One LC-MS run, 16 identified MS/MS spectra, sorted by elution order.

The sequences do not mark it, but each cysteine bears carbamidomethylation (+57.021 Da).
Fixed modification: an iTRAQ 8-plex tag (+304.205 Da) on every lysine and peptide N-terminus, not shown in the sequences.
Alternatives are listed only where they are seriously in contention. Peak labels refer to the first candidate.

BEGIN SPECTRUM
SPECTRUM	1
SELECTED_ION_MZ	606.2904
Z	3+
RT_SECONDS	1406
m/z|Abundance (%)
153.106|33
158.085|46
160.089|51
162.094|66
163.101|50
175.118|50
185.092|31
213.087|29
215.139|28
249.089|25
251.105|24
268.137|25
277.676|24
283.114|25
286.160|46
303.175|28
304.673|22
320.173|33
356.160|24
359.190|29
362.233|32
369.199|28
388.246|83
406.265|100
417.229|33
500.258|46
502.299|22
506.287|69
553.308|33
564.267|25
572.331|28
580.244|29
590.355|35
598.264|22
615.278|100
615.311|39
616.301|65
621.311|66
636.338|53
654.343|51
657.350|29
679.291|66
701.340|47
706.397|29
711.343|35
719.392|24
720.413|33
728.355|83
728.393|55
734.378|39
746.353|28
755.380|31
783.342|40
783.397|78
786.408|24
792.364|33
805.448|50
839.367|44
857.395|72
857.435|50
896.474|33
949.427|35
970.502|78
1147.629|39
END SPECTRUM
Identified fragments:
- 175.118: y1
- 303.175: y2
- 417.229: y3
- 679.291: y5
- 792.364: y6
- 406.265: b1
- 654.343: b3
- 783.397: b4
- 896.474: b5
- 500.258: y4-CH4SO
- 970.502: y8-CH4SO
- 636.338: b3-H2O
- 719.392: b4-CH4SO
Interpretation: TM[+15.9949]TELEIDM[+15.9949]NQR [confident]
Molecular formula: C66[13C]7H125N20[15N]O28S2

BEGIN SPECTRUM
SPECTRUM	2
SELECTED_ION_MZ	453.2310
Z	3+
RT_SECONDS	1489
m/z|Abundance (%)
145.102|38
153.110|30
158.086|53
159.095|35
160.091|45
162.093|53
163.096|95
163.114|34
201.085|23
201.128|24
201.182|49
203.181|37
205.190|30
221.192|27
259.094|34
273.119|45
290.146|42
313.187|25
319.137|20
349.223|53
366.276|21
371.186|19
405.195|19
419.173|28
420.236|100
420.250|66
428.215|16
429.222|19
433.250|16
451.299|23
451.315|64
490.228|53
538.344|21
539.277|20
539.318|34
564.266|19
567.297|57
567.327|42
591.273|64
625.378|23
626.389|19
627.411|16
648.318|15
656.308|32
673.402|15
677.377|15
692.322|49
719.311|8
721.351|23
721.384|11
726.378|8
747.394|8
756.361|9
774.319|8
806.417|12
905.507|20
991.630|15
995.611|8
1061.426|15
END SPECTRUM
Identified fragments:
- 290.146: y2
- 490.228: y4
- 591.273: y5
- 692.322: y6
- 420.236: b1
- 567.297: b2
- 273.119: y2-NH3
- 539.318: a2
Interpretation: DFVTTAEDR [confident]
Molecular formula: C51[13C]7H92N15[15N]O21

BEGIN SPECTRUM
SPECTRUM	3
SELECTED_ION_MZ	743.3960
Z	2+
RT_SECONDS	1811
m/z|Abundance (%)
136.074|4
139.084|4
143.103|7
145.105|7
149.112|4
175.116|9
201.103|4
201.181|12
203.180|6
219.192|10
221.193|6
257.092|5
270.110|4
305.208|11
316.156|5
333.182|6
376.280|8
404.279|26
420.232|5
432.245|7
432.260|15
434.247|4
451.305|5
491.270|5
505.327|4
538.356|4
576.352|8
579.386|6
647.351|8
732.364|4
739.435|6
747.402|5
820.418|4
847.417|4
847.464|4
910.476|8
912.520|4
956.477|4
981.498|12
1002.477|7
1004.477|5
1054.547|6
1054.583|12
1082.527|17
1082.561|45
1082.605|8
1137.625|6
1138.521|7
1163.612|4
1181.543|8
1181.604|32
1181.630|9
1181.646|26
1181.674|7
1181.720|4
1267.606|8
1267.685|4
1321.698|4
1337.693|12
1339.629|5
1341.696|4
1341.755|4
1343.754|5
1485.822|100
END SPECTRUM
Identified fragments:
- 175.116: y1
- 333.182: y3
- 432.260: y4
- 747.402: y7
- 910.476: y8
- 981.498: y9
- 1082.561: y10
- 404.279: b1
- 505.327: b2
- 739.435: b4
- 1054.583: b7
- 316.156: y3-NH3
- 376.280: a1
- 1485.822: parent
- 136.074: imm Y
Interpretation: VTAYTVDVTGR [probable]
Molecular formula: C58[13C]7H108N17[15N]O21

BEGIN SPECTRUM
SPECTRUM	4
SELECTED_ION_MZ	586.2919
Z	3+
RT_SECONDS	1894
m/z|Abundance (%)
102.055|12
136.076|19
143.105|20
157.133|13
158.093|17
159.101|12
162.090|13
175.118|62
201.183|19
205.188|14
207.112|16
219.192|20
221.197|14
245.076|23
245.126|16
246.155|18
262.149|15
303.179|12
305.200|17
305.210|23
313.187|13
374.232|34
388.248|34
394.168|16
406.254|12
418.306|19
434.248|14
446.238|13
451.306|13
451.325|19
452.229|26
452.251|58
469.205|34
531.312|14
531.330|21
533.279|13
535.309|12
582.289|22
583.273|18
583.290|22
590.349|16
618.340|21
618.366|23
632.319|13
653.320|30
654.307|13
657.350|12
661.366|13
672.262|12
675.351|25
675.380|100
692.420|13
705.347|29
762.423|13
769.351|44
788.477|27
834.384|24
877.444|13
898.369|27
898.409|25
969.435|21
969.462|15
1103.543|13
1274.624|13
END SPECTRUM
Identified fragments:
- 175.118: y1
- 262.149: y2
- 531.330: y5
- 618.366: y6
- 675.380: y7
- 788.477: y8
- 653.320: y13²⁺
- 452.251: b1
- 583.290: b2
- 769.351: b4
- 898.409: b5
- 969.435: b6
- 158.093: y1-NH3
- 245.126: y2-NH3
- 102.055: imm E
Interpretation: M[+15.9949]MADEALGSGLVSR [probable] / MM[+15.9949]ADEALGSGLVSR [unlikely]
These differ only in where the modification sits.
Molecular formula: C65[13C]7H125N20[15N]O25S2

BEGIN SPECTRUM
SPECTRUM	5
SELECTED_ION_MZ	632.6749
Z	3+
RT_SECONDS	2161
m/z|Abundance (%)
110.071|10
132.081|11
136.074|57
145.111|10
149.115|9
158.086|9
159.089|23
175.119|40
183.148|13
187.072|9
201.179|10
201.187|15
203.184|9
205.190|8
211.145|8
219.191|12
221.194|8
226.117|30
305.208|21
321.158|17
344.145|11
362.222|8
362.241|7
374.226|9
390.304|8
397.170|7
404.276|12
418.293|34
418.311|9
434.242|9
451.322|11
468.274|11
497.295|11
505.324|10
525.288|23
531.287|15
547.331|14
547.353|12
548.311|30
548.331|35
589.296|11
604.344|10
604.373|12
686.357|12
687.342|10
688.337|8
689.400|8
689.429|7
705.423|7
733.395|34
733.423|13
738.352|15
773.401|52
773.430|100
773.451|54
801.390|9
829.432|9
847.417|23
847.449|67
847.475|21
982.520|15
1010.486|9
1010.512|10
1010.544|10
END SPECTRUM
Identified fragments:
- 175.119: y1
- 548.311: y4
- 773.430: y6
- 525.288: y8²⁺
- 418.293: b1
- 547.331: b2
- 733.395: b4
- 847.449: b5
- 1010.512: b6
- 321.158: y2-NH3
- 434.242: y3-NH3
- 531.287: y4-NH3
- 829.432: b5-H2O
- 390.304: a1
- 187.072: EG internal
- 226.117: PQ internal
- 136.074: imm Y
- 305.208: tag ion
Interpretation: IEGENYLPQPIYR [confident]
Molecular formula: C80[13C]7H134N21[15N]O25

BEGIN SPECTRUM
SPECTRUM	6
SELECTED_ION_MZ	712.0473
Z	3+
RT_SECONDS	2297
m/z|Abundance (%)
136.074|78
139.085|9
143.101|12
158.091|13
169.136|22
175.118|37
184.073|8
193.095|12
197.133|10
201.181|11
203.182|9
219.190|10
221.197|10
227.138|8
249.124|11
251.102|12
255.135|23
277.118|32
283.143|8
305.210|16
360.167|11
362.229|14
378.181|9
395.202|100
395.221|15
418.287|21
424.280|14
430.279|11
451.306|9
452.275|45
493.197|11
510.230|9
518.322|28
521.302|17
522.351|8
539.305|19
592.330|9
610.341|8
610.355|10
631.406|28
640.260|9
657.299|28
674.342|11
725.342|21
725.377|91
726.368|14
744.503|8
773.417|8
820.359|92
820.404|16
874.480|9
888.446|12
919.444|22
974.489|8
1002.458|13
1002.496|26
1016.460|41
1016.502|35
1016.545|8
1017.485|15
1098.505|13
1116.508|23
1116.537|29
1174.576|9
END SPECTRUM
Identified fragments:
- 175.118: y1
- 430.279: y4
- 674.342: y6
- 773.417: y7
- 874.480: y8
- 1174.576: y11
- 362.229: b1
- 518.322: b3
- 631.406: b4
- 744.503: b5
- 158.091: y1-NH3
- 305.210: tag ion
Interpretation: GVGIISEGNETVEDIAAR [probable]
Molecular formula: C83[13C]7H152N25[15N]O33

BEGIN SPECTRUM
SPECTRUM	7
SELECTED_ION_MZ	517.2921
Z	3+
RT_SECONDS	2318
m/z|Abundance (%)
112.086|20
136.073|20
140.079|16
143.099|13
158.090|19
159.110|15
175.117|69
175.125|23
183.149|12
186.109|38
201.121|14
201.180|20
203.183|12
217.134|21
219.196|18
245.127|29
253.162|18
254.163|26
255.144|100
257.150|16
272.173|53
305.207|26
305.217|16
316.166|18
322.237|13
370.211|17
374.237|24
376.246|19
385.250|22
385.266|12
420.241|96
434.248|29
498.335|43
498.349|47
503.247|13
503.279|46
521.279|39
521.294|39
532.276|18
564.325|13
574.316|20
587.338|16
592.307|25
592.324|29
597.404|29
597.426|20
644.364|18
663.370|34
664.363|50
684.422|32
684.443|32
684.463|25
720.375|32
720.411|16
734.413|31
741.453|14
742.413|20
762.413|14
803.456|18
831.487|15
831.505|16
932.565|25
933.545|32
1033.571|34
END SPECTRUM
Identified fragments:
- 175.117: y1
- 272.173: y2
- 385.250: y3
- 498.335: y4
- 597.404: y5
- 684.443: y6
- 831.505: y7
- 158.090: y1-NH3
- 255.144: y2-NH3
- 503.279: b2-NH3
- 574.316: b3-NH3
- 112.086: imm R-NH3
Interpretation: NTAQFSVLLPR [probable]
Molecular formula: C63[13C]7H116N19[15N]O19

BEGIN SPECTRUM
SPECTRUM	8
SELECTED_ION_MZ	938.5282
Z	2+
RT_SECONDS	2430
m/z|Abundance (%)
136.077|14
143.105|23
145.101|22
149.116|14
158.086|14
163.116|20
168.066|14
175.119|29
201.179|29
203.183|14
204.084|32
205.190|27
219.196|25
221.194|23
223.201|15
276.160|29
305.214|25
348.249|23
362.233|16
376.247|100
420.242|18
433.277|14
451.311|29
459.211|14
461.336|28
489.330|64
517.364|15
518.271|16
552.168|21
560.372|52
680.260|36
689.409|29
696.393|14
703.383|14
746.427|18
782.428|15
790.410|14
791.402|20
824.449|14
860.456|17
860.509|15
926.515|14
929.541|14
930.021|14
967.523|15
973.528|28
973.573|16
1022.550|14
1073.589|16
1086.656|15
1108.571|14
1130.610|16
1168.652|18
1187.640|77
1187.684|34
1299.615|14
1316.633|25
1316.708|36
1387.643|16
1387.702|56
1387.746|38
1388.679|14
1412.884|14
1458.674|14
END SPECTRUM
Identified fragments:
- 175.119: y1
- 703.383: y6
- 790.410: y7
- 1073.589: y10
- 1130.610: y11
- 1187.640: y12
- 1387.702: y14
- 376.247: b1
- 489.330: b2
- 560.372: b3
- 689.409: b4
- 746.427: b5
- 973.573: b8
- 1086.656: b9
- 459.211: y4-NH3
- 348.249: a1
- 461.336: a2
- 930.021: parent-NH3²⁺
- 305.214: tag ion
Interpretation: ALAEGGGILSQVAETR [confident]
Molecular formula: C73[13C]7H138N23[15N]O27

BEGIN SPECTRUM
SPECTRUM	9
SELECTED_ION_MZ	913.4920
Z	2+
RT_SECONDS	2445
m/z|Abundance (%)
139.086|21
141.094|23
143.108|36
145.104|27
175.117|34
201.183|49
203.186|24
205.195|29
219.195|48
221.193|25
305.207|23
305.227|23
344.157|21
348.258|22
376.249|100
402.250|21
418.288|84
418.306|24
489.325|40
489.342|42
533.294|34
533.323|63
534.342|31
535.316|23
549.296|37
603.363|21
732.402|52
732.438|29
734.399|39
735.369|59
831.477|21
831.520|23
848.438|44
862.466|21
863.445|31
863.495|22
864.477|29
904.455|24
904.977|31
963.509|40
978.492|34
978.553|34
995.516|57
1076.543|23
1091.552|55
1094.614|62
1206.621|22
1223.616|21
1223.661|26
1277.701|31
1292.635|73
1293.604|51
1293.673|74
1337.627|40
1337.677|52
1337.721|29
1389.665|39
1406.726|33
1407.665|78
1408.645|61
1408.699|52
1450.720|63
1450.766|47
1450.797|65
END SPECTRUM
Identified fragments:
- 175.117: y1
- 549.296: y5
- 735.369: y7
- 848.438: y8
- 995.516: y9
- 1223.616: y11
- 1337.677: y12
- 1450.766: y13
- 376.249: b1
- 489.342: b2
- 831.477: b5
- 978.553: b6
- 1277.701: b9
- 978.492: y9-NH3
- 1206.621: y11-NH3
- 348.258: a1
- 904.977: parent-NH3²⁺
Interpretation: ALNEVFIGESLSSR [confident]
Molecular formula: C73[13C]7H132N21[15N]O26

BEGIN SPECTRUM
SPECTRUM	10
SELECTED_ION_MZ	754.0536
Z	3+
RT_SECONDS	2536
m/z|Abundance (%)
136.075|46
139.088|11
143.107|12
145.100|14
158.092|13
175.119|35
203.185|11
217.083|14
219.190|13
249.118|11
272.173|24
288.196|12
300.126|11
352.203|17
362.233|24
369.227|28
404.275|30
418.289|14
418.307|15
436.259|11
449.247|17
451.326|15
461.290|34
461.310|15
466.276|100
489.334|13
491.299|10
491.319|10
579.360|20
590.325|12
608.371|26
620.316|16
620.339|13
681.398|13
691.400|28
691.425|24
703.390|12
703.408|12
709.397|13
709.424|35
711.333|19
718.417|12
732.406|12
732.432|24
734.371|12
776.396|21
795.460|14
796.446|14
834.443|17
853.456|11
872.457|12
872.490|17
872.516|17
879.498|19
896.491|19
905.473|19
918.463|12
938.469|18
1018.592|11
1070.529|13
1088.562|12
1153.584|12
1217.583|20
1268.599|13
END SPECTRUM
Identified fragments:
- 175.119: y1
- 620.316: y6
- 734.371: y7
- 404.275: b1
- 491.319: b2
- 703.390: b4
- 834.443: b5
- 905.473: b6
- 158.092: y1-NH3
- 136.075: imm Y
Interpretation: VSPDMAIFITM[+15.9949]NPGYAGR [probable]
Molecular formula: C93[13C]7H158N25[15N]O29S2

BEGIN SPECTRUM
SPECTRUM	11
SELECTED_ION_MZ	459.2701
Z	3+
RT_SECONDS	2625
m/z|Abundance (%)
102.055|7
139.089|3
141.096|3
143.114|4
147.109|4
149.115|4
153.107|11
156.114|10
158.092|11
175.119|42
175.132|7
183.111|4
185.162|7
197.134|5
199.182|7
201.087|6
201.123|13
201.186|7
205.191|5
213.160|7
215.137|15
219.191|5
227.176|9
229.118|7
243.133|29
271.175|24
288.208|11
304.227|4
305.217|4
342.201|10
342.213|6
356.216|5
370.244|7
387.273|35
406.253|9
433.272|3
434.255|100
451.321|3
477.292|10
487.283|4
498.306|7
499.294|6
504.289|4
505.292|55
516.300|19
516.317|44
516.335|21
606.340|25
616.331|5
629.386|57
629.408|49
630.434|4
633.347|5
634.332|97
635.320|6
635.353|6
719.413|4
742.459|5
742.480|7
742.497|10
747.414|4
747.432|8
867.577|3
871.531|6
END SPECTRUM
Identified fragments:
- 175.119: y1
- 288.208: y2
- 387.273: y3
- 516.317: y4
- 629.408: y5
- 742.480: y6
- 871.531: y7
- 434.255: b1
- 505.292: b2
- 634.332: b3
- 747.414: b4
- 158.092: y1-NH3
- 271.175: y2-NH3
- 370.244: y3-NH3
- 498.306: y4-H2O
- 499.294: y4-NH3
- 487.283: b2-H2O
- 616.331: b3-H2O
- 406.253: a1
- 477.292: a2
- 606.340: a3
- 199.182: IL-CO internal
- 201.087: AE internal
- 201.123: EV-CO internal
- 213.160: VL internal
- 215.137: EI-CO internal
- 227.176: IL internal
- 229.118: EV internal
- 243.133: EI internal
- 342.201: LEV internal
- 356.216: EIL internal
- 102.055: imm E
Interpretation: EAEILEVLR [confident]
Molecular formula: C54[13C]7H106N15[15N]O19

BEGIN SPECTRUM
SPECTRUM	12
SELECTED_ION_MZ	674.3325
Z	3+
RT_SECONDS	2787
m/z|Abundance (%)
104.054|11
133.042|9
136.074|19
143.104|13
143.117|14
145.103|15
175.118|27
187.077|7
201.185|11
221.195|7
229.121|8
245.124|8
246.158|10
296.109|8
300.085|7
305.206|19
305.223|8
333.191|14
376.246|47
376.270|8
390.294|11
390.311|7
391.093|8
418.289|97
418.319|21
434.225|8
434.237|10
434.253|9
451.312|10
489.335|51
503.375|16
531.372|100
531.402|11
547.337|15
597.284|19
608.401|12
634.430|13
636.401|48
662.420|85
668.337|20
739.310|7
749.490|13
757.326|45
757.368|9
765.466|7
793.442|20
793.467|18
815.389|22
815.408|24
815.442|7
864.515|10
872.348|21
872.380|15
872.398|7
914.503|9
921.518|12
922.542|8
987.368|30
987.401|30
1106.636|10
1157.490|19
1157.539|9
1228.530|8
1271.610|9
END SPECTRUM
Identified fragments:
- 175.118: y1
- 246.158: y2
- 333.191: y3
- 434.237: y4
- 757.326: y6
- 872.348: y7
- 987.368: y8
- 1157.490: y10
- 1228.530: y11
- 418.289: b1
- 531.372: b2
- 662.420: b3
- 793.467: b4
- 864.515: b5
- 921.518: b6
- 739.310: y6-H2O
- 390.294: a1
- 634.430: a3
- 765.466: a4
- 668.337: parent-H2O³⁺
- 391.093: DDC internal
- 104.054: imm M
- 133.042: imm C(cam)
- 136.074: imm Y
Interpretation: LLMMAGIDDCYTSAR [confident]
Molecular formula: C78[13C]7H141N22[15N]O27S3

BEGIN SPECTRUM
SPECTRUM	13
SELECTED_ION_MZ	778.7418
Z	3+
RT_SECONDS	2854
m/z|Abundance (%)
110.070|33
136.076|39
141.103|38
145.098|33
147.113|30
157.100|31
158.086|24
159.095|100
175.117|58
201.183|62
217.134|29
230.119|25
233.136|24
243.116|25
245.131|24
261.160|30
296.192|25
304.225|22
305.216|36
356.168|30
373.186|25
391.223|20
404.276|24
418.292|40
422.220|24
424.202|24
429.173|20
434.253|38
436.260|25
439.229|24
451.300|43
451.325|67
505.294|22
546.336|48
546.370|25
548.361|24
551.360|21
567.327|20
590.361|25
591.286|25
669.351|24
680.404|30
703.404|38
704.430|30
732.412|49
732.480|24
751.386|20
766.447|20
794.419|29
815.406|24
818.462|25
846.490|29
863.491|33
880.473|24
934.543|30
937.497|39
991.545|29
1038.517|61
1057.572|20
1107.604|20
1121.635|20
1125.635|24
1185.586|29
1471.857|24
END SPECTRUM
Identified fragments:
- 175.117: y1
- 439.229: y3
- 1038.517: y9
- 1185.586: y10
- 418.292: b1
- 863.491: b4
- 991.545: b6
- 704.430: a3
- 136.076: imm Y
- 159.095: imm W
Interpretation: LQWMAGGTFTGEALQYTR [probable]
Molecular formula: C98[13C]7H160N27[15N]O30S

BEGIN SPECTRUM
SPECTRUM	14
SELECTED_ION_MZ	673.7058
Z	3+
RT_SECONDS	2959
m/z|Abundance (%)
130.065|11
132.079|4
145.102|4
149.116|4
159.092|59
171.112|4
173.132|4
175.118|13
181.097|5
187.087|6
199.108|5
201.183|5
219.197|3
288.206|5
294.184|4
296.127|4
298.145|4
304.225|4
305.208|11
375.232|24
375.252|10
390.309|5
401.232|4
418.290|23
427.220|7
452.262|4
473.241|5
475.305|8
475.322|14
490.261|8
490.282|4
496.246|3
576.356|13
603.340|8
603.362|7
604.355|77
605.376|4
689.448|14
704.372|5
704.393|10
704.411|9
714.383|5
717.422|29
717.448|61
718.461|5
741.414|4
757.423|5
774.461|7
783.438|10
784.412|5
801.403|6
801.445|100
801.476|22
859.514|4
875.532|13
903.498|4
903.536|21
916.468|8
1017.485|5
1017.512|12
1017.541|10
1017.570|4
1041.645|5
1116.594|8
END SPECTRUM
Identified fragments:
- 175.118: y1
- 288.206: y2
- 375.232: y3
- 490.261: y4
- 603.340: y5
- 704.393: y6
- 801.445: y7
- 401.232: y7²⁺
- 916.468: y8
- 1017.512: y9
- 1116.594: y10
- 801.403: y14²⁺
- 418.290: b1
- 475.322: b2
- 604.355: b3
- 717.448: b4
- 903.536: b5
- 473.241: y4-NH3
- 783.438: y7-H2O
- 784.412: y7-NH3
- 390.309: a1
- 576.356: a3
- 689.448: a4
- 875.532: a5
- 171.112: PT-CO internal
- 181.097: PT-H2O internal
- 199.108: PT internal
- 427.220: DPTL internal
- 159.092: imm W
Interpretation: LGELWVTDPTLDSLR [confident]
Molecular formula: C84[13C]7H147N22[15N]O28

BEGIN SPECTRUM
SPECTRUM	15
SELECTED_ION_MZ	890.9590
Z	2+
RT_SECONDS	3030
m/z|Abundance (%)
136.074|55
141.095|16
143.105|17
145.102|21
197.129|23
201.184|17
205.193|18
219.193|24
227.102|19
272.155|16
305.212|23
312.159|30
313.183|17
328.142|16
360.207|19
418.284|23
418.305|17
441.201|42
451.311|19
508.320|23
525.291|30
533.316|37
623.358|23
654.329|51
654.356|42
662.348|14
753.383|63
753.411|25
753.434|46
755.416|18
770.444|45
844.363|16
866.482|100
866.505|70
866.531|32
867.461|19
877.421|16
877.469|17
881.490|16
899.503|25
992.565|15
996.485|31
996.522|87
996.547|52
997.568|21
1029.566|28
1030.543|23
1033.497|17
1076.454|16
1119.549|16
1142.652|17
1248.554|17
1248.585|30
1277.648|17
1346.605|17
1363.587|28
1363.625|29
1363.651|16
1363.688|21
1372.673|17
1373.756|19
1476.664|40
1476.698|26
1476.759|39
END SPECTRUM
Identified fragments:
- 877.421: y7
- 1119.549: y9
- 1248.585: y10
- 1363.625: y11
- 418.305: b1
- 533.316: b2
- 1277.648: b8
- 1346.605: y11-NH3
- 305.212: tag ion
Interpretation: IDELEEMLTNNR [probable]
Molecular formula: C67[13C]7H125N20[15N]O27S

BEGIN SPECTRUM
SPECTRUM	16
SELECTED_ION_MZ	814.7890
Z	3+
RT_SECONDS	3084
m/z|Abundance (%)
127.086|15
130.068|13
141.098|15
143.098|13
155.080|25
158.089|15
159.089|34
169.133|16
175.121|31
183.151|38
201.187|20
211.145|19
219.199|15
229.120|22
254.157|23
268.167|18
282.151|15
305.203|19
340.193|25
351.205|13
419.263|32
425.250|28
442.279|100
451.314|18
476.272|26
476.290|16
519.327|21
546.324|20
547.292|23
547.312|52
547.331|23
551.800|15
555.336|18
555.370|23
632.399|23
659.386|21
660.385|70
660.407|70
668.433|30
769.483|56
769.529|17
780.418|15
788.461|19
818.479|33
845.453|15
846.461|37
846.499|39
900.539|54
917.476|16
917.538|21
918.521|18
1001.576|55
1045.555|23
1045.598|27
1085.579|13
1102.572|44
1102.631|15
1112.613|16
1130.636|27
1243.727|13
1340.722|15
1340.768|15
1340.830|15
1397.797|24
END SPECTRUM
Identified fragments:
- 175.121: y1
- 442.279: y4
- 555.370: y5
- 668.433: y6
- 769.483: y7
- 900.539: y8
- 1001.576: y9
- 1130.636: y10
- 1243.727: y11
- 1340.768: y12
- 1397.797: y13
- 419.263: b1
- 476.272: b2
- 547.312: b3
- 660.407: b4
- 846.461: b5
- 917.538: b6
- 1045.555: b7
- 425.250: y4-NH3
- 1112.613: y10-H2O
- 1085.579: b8-NH3
- 519.327: a3
- 183.151: PL-CO internal
- 211.145: PL internal
- 268.167: GPL internal
Interpretation: NGALWAQGPLETMTLLPVAR [confident]
Molecular formula: C103[13C]7H180N29[15N]O30S

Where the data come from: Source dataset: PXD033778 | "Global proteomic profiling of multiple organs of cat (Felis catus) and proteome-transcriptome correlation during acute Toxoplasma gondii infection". Taxon: Felis catus. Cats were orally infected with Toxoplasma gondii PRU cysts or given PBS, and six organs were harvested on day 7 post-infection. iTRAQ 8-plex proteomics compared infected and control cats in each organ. The peptides result from digestion with trypsin. Analysis was carried out on TripleTOF 5600.